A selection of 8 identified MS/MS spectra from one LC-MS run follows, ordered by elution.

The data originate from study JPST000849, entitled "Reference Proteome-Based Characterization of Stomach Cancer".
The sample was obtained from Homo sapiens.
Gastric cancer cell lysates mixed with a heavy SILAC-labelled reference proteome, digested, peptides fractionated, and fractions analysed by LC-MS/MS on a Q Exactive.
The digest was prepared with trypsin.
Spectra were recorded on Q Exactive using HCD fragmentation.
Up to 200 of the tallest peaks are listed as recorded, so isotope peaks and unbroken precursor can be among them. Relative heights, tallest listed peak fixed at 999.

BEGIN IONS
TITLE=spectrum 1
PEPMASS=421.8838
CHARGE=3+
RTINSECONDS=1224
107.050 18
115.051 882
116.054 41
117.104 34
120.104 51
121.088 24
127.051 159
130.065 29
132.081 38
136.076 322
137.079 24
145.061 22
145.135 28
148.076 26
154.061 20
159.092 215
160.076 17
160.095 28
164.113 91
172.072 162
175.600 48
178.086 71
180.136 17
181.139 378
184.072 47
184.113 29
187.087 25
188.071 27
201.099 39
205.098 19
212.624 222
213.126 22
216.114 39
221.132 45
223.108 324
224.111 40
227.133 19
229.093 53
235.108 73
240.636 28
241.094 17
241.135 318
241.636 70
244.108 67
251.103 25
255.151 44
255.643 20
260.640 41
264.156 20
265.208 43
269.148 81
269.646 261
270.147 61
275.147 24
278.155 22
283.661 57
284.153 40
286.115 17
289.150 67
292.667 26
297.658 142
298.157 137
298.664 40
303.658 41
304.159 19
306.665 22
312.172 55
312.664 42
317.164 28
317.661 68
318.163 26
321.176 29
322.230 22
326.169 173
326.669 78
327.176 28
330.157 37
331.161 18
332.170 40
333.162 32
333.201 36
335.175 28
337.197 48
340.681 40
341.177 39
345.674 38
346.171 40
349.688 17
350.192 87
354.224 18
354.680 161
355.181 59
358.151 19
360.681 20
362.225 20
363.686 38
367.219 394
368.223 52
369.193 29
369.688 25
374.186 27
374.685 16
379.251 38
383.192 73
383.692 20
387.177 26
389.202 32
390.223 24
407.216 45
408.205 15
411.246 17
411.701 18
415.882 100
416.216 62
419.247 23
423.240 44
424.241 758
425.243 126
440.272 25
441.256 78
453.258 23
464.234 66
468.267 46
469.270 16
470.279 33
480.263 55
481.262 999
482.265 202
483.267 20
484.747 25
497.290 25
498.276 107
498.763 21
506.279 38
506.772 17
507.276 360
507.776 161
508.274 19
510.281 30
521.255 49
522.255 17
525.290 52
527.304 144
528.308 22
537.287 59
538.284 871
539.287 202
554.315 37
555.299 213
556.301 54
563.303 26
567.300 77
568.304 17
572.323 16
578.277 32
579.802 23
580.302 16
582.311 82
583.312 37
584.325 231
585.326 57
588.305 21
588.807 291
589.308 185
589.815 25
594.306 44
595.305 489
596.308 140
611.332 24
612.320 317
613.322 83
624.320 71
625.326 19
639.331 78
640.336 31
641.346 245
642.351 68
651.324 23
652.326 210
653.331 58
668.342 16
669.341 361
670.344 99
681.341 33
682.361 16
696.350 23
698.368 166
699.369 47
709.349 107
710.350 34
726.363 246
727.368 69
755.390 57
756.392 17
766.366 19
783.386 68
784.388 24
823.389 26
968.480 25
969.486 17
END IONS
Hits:
- HGK(+4.03)GGGGGGGGGESGK(+4.03)	90%
Mods: a SILAC label on K3 and a SILAC label on K16
Calculated monoisotopic mass: 1262.6203 Da
Organism: Homo sapiens
Observed mass: 1262.630 Da
Annotated peaks: 115.051 is internal GG, 116.054 is internal GG 13C, 127.051 is internal SG-H2O, 145.061 is internal SG, 172.072 is internal GGG, 212.624 is y4^2, 213.126 is y4^2 13C, 221.132 is b5^2, 229.093 is internal GGGG, 240.636 is b6-H2O^2, 241.135 is y5^2, 241.636 is y5^2 13C, 260.640 is y6-H2O^2, 269.148 is b7-H2O^2, 269.646 is y6^2, 270.147 is y6^2 13C, 278.155 is b7^2, 289.150 is y7-H2O^2, 297.658 is b8-H2O^2, 306.665 is b8^2, 317.661 is y8-H2O^2, 318.163 is y8-H2O^2 13C, 326.169 is b9-H2O^2, 326.669 is b9-H2O^2 13C, 335.175 is b9^2, 346.171 is y9-H2O^2, 354.680 is b10-H2O^2, 355.181 is b10-H2O^2 13C, 363.686 is b10^2, 383.192 is b11-H2O^2, 383.692 is b11-H2O^2 13C, 407.216 is y4-NH3, 411.701 is b12-H2O^2, 415.882 is precursor-H2O^3, 416.216 is precursor-H2O^3 13C, 424.241 is y4, 425.243 is y4 13C, 441.256 is b5, 464.234 is y5-NH3, 470.279 is a6, 480.263 is b6-H2O, 481.262 is y5, 482.265 is y5 13C, 483.267 is y5 13C2, 498.276 is b6, 521.255 is y6-NH3, 522.255 is y6-NH3 13C, 527.304 is a7, 528.308 is a7 13C, 537.287 is b7-H2O, 538.284 is y6, 539.287 is y6 13C, 555.299 is b7, 556.301 is b7 13C, 578.277 is y7-NH3, 584.325 is a8, 585.326 is a8 13C, 594.306 is b8-H2O, 595.305 is y7, 596.308 is y7 13C, 612.320 is b8, 613.322 is b8 13C, 641.346 is a9, 642.351 is a9 13C, 651.324 is b9-H2O, 652.326 is y8, 653.331 is y8 13C, 669.341 is b9, 670.344 is b9 13C, 698.368 is a10, 699.369 is a10 13C, 709.349 is y9, 710.350 is y9 13C, 726.363 is b10, 727.368 is b10 13C, 755.390 is a11, 756.392 is a11 13C, 766.366 is y10, 783.386 is b11, 784.388 is b11 13C, 823.389 is y11

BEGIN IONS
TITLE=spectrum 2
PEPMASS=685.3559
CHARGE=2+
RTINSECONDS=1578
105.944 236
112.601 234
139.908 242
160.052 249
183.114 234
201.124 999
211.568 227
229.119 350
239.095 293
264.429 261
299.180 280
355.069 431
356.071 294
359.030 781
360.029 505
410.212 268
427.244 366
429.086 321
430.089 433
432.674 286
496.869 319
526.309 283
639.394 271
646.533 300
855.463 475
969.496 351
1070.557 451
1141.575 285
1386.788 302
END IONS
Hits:
- EVATNSELVQSGK(+8.01)	99%
Mods: a heavy SILAC label on K13
Calculated monoisotopic mass: 1368.6976 Da
Observed mass: 1368.697 Da
Annotated peaks: 201.124 is a2, 229.119 is b2, 299.180 is y3, 410.212 is y4-NH3, 427.244 is y4, 526.309 is y5, 639.394 is y6, 855.463 is y8, 969.496 is y9, 1070.557 is y10, 1141.575 is y11

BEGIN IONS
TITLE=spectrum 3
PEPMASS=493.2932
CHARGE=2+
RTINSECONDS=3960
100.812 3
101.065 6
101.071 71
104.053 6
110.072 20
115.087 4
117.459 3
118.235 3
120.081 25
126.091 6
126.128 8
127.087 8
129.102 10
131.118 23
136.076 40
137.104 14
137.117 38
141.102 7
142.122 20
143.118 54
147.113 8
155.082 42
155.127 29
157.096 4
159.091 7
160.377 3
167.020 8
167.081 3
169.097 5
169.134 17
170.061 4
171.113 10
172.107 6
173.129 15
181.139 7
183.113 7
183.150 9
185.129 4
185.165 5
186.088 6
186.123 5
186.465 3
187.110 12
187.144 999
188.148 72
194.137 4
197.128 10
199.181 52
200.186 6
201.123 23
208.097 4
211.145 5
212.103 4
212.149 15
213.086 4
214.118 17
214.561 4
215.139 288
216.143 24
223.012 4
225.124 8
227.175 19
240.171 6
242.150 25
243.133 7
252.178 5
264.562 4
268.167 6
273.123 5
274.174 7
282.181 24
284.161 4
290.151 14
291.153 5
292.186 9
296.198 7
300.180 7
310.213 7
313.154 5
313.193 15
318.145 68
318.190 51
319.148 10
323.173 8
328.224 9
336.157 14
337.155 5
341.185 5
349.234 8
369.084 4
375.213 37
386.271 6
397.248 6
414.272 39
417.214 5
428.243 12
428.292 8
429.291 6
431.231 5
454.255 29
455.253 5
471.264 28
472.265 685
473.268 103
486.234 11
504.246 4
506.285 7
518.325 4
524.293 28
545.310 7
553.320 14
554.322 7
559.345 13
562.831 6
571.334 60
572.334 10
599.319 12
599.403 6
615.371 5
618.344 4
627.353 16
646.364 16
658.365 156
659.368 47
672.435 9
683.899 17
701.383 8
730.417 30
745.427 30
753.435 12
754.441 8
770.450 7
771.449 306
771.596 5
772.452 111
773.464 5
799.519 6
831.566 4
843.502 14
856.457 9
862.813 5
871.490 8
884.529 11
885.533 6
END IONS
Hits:
- TLLSVPGYK(+8.01)	99%
Mods: a heavy SILAC label on K9
Calculated monoisotopic mass: 984.5735 Da
Organism: Homo sapiens
Observed mass: 984.572 Da
Annotated peaks: 127.087 is internal PG-CO, 136.076 is immonium Y, 137.117 is y1-H2O, 155.082 is internal PG, 155.127 is y1, 169.097 is internal SV-H2O, 173.129 is internal LS-CO, 183.113 is internal LS-H2O, 187.110 is internal SV, 187.144 is a2, 188.148 is a2 13C, 197.128 is b2-H2O, 199.181 is internal LL-CO, 200.186 is internal LL-CO 13C, 201.123 is internal LS, 215.139 is b2, 216.143 is b2 13C, 227.175 is internal LL, 284.161 is internal SVP, 300.180 is y2-H2O, 310.213 is b3-H2O, 318.145 is internal PGY, 318.190 is y2, 319.148 is internal PGY 13C, 328.224 is b3, 341.185 is internal SVPG, 375.213 is y3, 397.248 is b4-H2O, 417.214 is internal VPGY, 454.255 is y4-H2O, 472.265 is y4, 473.268 is y4 13C, 571.334 is y5, 572.334 is y5 13C, 658.365 is y6, 659.368 is y6 13C, 753.435 is y7-H2O, 754.441 is y7-H2O 13C, 771.449 is y7, 772.452 is y7 13C, 884.529 is y8, 885.533 is y8 13C

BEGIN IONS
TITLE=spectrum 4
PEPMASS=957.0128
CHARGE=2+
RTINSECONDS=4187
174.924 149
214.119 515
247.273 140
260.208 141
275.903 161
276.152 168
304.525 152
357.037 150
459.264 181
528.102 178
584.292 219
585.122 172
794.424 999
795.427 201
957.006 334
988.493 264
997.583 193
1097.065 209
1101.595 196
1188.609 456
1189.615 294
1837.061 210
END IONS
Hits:
- VNINGGAVSLGHPIGMSGAR(+6.02)	90%
Mods: a heavy SILAC label on R20
Calculated monoisotopic mass: 1912.0044 Da
Organism: Homo sapiens
Observed mass: 1912.011 Da
Annotated peaks: 214.119 is b2, 584.292 is y6, 794.424 is y8, 795.427 is y8 13C, 957.006 is precursor^2, 988.493 is y10, 1101.595 is y11, 1188.609 is y12, 1189.615 is y12 13C

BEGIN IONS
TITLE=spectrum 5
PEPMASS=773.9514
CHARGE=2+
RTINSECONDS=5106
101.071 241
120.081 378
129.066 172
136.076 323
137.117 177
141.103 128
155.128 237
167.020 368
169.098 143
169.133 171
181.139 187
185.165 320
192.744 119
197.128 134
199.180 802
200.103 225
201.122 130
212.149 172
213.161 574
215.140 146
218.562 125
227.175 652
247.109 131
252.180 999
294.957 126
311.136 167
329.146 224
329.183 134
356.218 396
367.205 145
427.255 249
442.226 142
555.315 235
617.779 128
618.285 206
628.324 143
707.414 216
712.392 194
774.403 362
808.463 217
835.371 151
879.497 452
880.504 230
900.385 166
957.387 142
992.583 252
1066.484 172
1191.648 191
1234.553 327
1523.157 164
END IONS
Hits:
- LLEAQIATGGIIDPK(+8.01)	99%
Mods: a heavy SILAC label on K15
Calculated monoisotopic mass: 1545.8858 Da
Organism: Homo sapiens
Observed mass: 1545.888 Da
Annotated peaks: 101.071 is immonium Q, 137.117 is y1-H2O, 155.128 is y1, 199.180 is a2, 200.103 is internal AQ, 227.175 is b2, 252.180 is y2, 311.136 is internal EAQ-H2O, 329.146 is internal EAQ, 329.183 is internal TGGI, 356.218 is b3, 367.205 is y3, 427.255 is b4, 442.226 is internal LEAQ, 555.315 is b5, 707.414 is y7, 808.463 is y8, 879.497 is y9, 880.504 is y9 13C, 992.583 is y10

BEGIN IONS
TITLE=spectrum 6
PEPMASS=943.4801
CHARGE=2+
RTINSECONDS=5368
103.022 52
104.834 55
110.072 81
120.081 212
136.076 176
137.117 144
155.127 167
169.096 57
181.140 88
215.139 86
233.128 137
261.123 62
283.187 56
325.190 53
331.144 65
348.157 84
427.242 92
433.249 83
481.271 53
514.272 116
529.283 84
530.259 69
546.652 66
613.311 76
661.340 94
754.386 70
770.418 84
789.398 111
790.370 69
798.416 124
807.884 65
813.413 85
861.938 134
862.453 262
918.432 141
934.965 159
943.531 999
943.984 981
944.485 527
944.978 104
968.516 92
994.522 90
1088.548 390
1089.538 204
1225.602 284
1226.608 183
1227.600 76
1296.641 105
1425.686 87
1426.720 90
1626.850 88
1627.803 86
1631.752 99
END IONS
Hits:
- YPSLSLHGIEGAFSGSGAK(+8.01)	99%
Mods: a heavy SILAC label on K19
Calculated monoisotopic mass: 1884.9461 Da
Organism: Homo sapiens
Observed mass: 1884.946 Da
Annotated peaks: 110.072 is immonium H, 120.081 is immonium F, 136.076 is immonium Y, 137.117 is y1-H2O, 155.127 is y1, 233.128 is a2, 261.123 is b2, 283.187 is y3, 348.157 is b3, 427.242 is y5, 514.272 is y6, 530.259 is b5-H2O, 613.311 is b12^2, 661.340 is y7, 770.418 is a7, 789.398 is y9, 798.416 is b7, 813.413 is y17^2, 861.938 is y18^2, 918.432 is y10, 934.965 is precursor-NH3^2, 968.516 is b9, 1088.548 is y12, 1225.602 is b12, 1226.608 is b12 13C

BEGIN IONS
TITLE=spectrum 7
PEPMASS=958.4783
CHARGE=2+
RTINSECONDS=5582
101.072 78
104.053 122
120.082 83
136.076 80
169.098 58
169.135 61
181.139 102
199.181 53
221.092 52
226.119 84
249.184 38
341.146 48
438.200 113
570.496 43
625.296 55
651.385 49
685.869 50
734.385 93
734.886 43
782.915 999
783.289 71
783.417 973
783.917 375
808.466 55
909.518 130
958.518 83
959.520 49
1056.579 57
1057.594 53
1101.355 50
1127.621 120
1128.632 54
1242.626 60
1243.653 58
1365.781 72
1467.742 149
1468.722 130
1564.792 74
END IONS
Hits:
- YGMPPQDAFTTQWLVR(+6.02)	99%
Mods: a heavy SILAC label on R16
Calculated monoisotopic mass: 1914.9394 Da
Organism: Homo sapiens
Observed mass: 1914.942 Da
Annotated peaks: 101.072 is immonium Q, 104.053 is immonium M, 120.082 is immonium F, 136.076 is immonium Y, 181.139 is y1, 221.092 is b2, 685.869 is y11^2, 734.385 is y12^2, 734.886 is y12^2 13C, 782.915 is y13^2, 783.417 is y13^2 13C, 783.917 is y13^2 13C2, 808.466 is y6, 909.518 is y7, 1056.579 is y8, 1127.621 is y9, 1128.632 is y9 13C, 1242.626 is y10, 1467.742 is y12, 1564.792 is y13

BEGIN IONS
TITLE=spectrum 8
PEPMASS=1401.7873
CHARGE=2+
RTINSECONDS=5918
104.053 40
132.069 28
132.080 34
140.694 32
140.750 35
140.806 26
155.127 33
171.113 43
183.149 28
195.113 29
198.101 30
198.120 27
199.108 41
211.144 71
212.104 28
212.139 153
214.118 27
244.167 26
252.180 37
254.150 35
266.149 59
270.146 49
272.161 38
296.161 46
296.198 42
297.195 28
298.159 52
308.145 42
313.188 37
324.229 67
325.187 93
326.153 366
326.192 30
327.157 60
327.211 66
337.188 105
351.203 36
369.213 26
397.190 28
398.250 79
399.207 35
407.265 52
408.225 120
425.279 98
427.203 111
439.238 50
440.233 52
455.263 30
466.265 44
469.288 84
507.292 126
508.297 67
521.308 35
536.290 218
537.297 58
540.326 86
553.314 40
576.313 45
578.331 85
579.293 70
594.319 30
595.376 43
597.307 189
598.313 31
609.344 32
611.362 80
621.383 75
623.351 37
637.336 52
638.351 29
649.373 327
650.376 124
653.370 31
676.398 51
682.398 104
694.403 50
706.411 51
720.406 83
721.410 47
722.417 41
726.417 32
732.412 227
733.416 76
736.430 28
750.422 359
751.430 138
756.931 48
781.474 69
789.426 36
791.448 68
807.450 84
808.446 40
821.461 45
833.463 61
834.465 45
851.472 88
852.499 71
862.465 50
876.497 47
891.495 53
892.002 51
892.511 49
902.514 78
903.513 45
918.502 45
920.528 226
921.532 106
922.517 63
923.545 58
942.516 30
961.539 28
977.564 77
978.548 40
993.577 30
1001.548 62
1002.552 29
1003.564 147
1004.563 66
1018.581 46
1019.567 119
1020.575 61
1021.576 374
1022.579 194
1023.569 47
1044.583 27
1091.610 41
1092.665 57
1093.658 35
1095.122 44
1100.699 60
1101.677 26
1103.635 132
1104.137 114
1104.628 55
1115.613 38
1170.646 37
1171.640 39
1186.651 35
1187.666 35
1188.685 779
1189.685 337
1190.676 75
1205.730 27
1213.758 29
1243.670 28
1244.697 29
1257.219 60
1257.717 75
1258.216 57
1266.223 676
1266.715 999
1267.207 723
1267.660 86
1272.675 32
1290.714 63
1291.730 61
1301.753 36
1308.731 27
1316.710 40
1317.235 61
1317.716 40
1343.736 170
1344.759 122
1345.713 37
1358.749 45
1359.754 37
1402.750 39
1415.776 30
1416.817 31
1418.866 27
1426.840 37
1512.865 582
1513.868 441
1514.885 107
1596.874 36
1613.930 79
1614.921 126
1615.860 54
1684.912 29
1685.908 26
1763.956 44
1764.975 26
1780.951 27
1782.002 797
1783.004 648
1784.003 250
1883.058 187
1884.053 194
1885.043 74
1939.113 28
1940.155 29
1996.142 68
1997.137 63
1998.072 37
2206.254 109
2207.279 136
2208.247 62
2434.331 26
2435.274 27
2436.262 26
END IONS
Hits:
- AVTPPMPLLTPATPGGLPPAAAVAAAAATAK(+8.01)	99%
Mods: a heavy SILAC label on K31
Calculated monoisotopic mass: 2801.5605 Da
Organism: Homo sapiens
Observed mass: 2801.560 Da
Annotated peaks: 104.053 is immonium M, 155.127 is y1, 171.113 is b2, 183.149 is internal PL-CO, 195.113 is internal PP, 199.108 is internal TP, 211.144 is internal PL, 212.104 is internal PGG, 214.118 is internal AAA, 244.167 is a3, 254.150 is b3-H2O, 266.149 is internal PPA, 270.146 is internal TPA, 272.161 is b3, 296.161 is internal TPP, 313.188 is internal AAAV, 324.229 is internal PLL, 325.187 is internal PGGL, 326.153 is internal PPM, 326.192 is internal PGGL 13C, 327.157 is internal PPM 13C, 327.211 is y3, 337.188 is internal PPAA, 351.203 is b4-H2O, 369.213 is b4, 398.250 is y4, 408.225 is internal PPAAA, 425.279 is internal PLLT, 427.203 is internal TPPM, 439.238 is internal PMPL, 466.265 is b5, 469.288 is y5, 507.292 is internal PPAAAV, 508.297 is internal PPAAAV 13C, 536.290 is internal PPMPL, 537.297 is internal PPMPL 13C, 540.326 is y6, 579.293 is b6-H2O, 597.307 is b6, 598.313 is b6 13C, 611.362 is y7, 649.373 is internal PPMPLL, 650.376 is internal PPMPLL 13C, 653.370 is internal PMPLLT, 682.398 is y8, 756.931 is y18^2, 781.474 is y9, 789.426 is b8-H2O, 807.450 is b8, 808.446 is b8 13C, 852.499 is y10, 891.495 is y21^2, 892.002 is y21^2 13C, 892.511 is y21^2 13C2, 902.514 is b9-H2O, 903.513 is b9-H2O 13C, 920.528 is b9, 921.532 is b9 13C, 923.545 is y11, 977.564 is y12-NH3, 993.577 is a10, 1003.564 is b10-H2O, 1004.563 is b10-H2O 13C, 1021.576 is b10, 1022.579 is b10 13C, 1091.610 is y13, 1095.122 is y25-NH3^2, 1103.635 is y25^2, 1104.137 is y25^2 13C, 1171.640 is b12-H2O, 1188.685 is y14, 1189.685 is y14 13C, 1257.219 is y28-H2O^2, 1257.717 is y28-H2O^2 13C, 1258.216 is y28-H2O^2 13C2, 1266.223 is y28^2, 1266.715 is y28^2 13C, 1267.207 is y28^2 13C2, 1290.714 is b13, 1301.753 is y15, 1316.710 is y29^2, 1512.865 is y18, 1513.868 is y18 13C, 1596.874 is b17-H2O, 1613.930 is y19, 1614.921 is b17, 1763.956 is y21-H2O, 1782.002 is y21, 1783.004 is y21 13C, 1784.003 is y21 13C2, 1883.058 is y22, 1884.053 is y22 13C, 1885.043 is y22 13C2, 1996.142 is y23, 1997.137 is y23 13C, 2206.254 is y25, 2434.331 is y27